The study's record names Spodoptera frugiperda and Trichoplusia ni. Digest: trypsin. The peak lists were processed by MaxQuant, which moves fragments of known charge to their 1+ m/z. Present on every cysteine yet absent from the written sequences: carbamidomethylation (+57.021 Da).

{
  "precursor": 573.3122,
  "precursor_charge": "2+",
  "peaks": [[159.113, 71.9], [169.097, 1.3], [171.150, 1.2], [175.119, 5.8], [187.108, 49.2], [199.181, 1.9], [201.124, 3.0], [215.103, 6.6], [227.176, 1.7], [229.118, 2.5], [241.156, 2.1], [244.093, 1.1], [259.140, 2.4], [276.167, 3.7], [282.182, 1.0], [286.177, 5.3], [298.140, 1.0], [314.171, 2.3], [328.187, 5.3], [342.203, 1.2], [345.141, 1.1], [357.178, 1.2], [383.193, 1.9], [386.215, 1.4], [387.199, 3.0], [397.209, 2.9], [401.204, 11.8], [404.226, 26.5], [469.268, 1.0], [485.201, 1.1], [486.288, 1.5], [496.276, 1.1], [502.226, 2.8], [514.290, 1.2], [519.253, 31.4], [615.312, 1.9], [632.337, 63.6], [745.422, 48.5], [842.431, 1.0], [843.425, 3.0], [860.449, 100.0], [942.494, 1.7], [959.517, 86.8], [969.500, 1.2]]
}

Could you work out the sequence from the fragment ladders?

The precursor at m/z 573.3122, charge 2+, has a neutral mass of 1144.610 Da.

y series (read from the C-terminus; start 19.018, water plus a proton):
y1 175.119: +156.101 = R
y2 276.167: +101.048 = T
y3 404.226: +128.059 = Q
y4 519.253: +115.027 = D
y5 632.337: +113.084 = L/I
y6 745.422: +113.085 = L/I
y7 860.449: +115.027 = D
y8 959.517: +99.068 = V
What is left from the last y ion to MH+: 186.10 = maybe S + V; order not shown

The b ions, taken from the N-terminus, build up from a proton (1.007):
b2 187.108: +186.101 = maybe S + V; order not shown
b3 286.177: +99.069 = V
b4 401.204: +115.027 = D
b5 514.290: +113.086 = L/I

That gives (186.101 Da)VDLLDQTR; these steps do not settle the rest. L = Leu or Ile.

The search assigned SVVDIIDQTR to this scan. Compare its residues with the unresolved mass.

Gap 186.101 -> SV (186.100)
Whole peptide: calculated 1144.609 Da, measured 1144.610.

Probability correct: 0.99
Matched peaks: {"159.113": "a2+", "169.097": "b2-H2O+", "175.119": "y1+", "187.108": "b2+", "199.181": "int II-CO", "201.124": "int DI-CO", "215.103": "int VD", "227.176": "int II", "229.118": "int DI", "244.093": "int DQ", "259.140": "y2-NH3+", "276.167": "y2+", "286.177": "b3+", "314.171": "int VVD", "328.187": "int VDI", "342.203": "int DII", "345.141": "int DQT", "357.178": "int IDQ", "383.193": "b4-H2O+", "386.215": "y3-H2O+", "387.199": "y3-NH3+", "401.204": "b4+", "404.226": "y3+", "496.276": "b5-H2O+", "502.226": "y4-NH3+", "514.290": "b5+", "519.253": "y4+", "615.312": "y5-NH3+", "632.337": "y5+", "745.422": "y6+", "842.431": "y7-H2O+", "843.425": "y7-NH3+", "860.449": "y7+", "942.494": "y8-NH3+", "959.517": "y8+"}